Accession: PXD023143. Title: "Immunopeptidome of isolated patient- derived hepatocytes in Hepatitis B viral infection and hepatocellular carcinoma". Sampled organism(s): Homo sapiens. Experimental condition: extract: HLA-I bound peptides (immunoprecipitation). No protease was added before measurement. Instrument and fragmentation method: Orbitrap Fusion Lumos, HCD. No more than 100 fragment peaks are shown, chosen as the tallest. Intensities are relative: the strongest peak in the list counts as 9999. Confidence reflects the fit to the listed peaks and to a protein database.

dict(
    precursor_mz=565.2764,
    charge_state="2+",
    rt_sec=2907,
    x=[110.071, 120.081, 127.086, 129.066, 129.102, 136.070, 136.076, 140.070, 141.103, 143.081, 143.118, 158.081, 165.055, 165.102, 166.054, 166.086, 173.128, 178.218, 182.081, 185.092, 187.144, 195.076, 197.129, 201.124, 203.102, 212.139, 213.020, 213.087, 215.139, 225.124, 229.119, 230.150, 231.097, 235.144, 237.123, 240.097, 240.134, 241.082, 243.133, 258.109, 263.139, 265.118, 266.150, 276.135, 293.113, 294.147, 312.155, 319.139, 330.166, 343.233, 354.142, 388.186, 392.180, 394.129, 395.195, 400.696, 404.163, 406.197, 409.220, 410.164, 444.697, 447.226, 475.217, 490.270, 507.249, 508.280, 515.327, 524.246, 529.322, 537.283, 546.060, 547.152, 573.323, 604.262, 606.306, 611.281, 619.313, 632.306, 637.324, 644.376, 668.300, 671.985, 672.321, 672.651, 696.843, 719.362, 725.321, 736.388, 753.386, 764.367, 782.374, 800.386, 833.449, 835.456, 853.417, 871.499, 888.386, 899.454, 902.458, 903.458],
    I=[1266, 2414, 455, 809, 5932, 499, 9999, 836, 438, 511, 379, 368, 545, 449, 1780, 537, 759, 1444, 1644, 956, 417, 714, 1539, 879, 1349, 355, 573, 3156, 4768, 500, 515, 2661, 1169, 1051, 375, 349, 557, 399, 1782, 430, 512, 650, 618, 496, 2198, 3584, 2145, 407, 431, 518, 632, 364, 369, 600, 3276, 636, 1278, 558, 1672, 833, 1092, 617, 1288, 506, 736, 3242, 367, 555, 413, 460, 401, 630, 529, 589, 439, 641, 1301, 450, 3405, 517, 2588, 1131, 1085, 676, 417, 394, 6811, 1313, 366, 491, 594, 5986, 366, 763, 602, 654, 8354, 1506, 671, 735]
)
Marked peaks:
- y1, 166.05
- y2, 294.15
- y3, 395.20
- y4, 508.28
- y5, 637.32
- y6, 800.39
- y6++, 400.70
- y7, 899.45
- b2, 231.10
- b3, 330.17
- y2-CH4SO, 230.15
- y4-H2O, 490.27
- y5-CH4SO, 573.32
- y5-H2O, 619.31
- y6-CH4SO, 736.39
- y6-H2O, 782.37
- y6-NH3++, 392.18
- y7-CH4SO, 835.46
- b2-H2O, 213.09
- b3-H2O, 312.16
- b4-H2O, 475.22
- b5-H2O, 604.26
- a2, 203.10
- int(LTK), 343.23
- int(YEL-H2O), 388.19
- int(YEL), 406.20
- int(YELT), 507.25
- Y immonium, 136.08
Sequence: ETVYELTKM(ox)
Confidence: firm, 99%
Modifications: oxidation on M9
Chemical formula: C49H80N10O18S
Monoisotopic mass: 1128.5373 Da
Precursor mass error: +0.9 ppm
Protein match: Mothers against decapentaplegic homolog 1 (SMAD1, Q15797)
Protein's organism: Homo sapiens
Measured neutral mass: 1128.538 Da